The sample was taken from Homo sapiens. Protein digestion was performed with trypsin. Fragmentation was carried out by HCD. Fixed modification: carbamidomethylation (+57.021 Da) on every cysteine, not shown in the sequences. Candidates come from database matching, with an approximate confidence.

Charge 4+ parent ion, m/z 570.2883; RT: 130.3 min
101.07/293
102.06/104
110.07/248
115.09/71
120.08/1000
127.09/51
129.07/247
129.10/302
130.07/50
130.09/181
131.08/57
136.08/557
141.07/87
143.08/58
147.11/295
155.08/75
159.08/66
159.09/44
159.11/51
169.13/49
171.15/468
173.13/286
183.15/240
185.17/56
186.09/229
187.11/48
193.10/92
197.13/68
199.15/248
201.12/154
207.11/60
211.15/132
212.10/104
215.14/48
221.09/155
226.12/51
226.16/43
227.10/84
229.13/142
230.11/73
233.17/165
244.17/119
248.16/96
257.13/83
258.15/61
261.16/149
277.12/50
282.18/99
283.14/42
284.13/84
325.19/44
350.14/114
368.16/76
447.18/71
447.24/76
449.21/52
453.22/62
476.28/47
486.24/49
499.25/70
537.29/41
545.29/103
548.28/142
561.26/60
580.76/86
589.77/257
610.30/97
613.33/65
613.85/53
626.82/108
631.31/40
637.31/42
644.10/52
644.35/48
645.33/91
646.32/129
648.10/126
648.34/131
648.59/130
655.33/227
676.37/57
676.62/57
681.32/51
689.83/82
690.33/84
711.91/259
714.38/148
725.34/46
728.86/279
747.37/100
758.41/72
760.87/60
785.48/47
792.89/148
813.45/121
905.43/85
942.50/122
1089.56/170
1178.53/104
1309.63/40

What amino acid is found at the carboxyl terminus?
K (lysine).

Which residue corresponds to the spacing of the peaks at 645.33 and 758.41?
The gap is 113.08, which matches leucine or isoleucine (L/I), residue mass 113.08.

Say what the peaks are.
147.11 -> y1 | 261.16 -> y2 | 131.08 -> y2++ | 447.24 -> y3 | 610.30 -> y4 | 747.37 -> y5 | 905.43 -> y7 | 453.22 -> y7++ | 561.26 -> y9++ | 1178.53 -> y10 | 589.77 -> y10++ | 646.32 -> y11++ | 689.83 -> y12++ | 725.34 -> y13++ | 760.87 -> y14++ | 199.15 -> b2 | 548.28 -> b5 | 645.33 -> b6 | 758.41 -> b7 | 129.10 -> y1-H2O | 130.09 -> y1-NH3 | 580.76 -> y10-H2O++ | 637.31 -> y11-H2O++ | 681.32 -> y12-NH3++ | 171.15 -> a2 | 212.10 -> int AAS-H2O | 230.11 -> int AAS | 258.15 -> int SLG | 282.18 -> int PIA | 284.13 -> int GEP | 350.14 -> int YGE | 449.21 -> int VYGE | 102.06 -> imm E | 110.07 -> imm H | 136.08 -> imm Y | 159.09 -> imm W | 690.33 -> y12++ isotope

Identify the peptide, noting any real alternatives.
VVYGEPIAASLGTDGTHYWNK [99%]

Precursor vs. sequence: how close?
Error in ppm: +7.7 (calculated m/z 570.2839).